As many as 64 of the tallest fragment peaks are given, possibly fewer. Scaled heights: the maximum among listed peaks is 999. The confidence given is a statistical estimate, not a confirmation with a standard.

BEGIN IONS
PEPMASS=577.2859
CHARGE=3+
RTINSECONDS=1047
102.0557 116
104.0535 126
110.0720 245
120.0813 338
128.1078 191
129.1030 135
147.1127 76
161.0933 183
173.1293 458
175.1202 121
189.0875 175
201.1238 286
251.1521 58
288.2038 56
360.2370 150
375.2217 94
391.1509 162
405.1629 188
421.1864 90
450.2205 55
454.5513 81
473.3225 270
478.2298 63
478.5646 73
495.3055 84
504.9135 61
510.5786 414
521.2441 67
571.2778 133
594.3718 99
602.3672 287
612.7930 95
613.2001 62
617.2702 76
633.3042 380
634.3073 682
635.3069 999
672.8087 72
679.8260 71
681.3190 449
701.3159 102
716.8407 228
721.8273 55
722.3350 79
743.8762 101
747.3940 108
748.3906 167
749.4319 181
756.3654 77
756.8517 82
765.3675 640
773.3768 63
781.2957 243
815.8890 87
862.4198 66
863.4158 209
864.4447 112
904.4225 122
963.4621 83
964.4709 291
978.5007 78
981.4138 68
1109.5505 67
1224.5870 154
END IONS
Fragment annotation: 102.0557 [imm. E], 104.0535 [imm. M], 110.0720 [imm. H], 120.0813 [imm. F], 129.1030 [y1-H2O], 147.1127 [y1], 173.1293 [a2], 201.1238 [b2], 360.2370 [y3], 375.2217 [y6++], 421.1864 [internal-PAHD], 473.3225 [y4], 478.2298 [y12+++], 478.5646 [y12+++ iso1], 510.5786 [y13+++], 571.2778 [p-H2O+++], 602.3672 [y5], 612.7930 [y10++], 672.8087 [y11-NH3++], 681.3190 [y11++], 716.8407 [y12++], 749.4319 [y6], 756.3654 [y13-H2O++], 756.8517 [y13-NH3++], 765.3675 [y13++], 815.8890 [y14++], 978.5007 [y8], 981.4138 [b9], 1109.5505 [y9], 1224.5870 [y10]
Hits:
1. VTPAHDMNDFELGRK, 0.99
Modifications: none
Calculated monoisotopic mass: 1728.8254 Da
Mass error: +6.1 ppm
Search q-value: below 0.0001
Protein match: Valine--tRNA ligase (valS, A0A4P6HFE9)
Neutral mass: 1728.836 Da
Residues whose order the peaks leave open: N8-D9, G13-R14

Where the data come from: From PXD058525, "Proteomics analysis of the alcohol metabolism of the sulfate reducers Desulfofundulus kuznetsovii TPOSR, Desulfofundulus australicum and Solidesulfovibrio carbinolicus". Conditions of this sample: material: cells; genotype: wild type; treatment: electron donor: ethanol; dose: 20 mM; medium: sulfate basal medium with cobalt and vitamin B12; time: mid-exponential phase. Peptides were generated by digestion with trypsin. The instrument was Orbitrap Exploris 480, and the fragmentation method was HCD.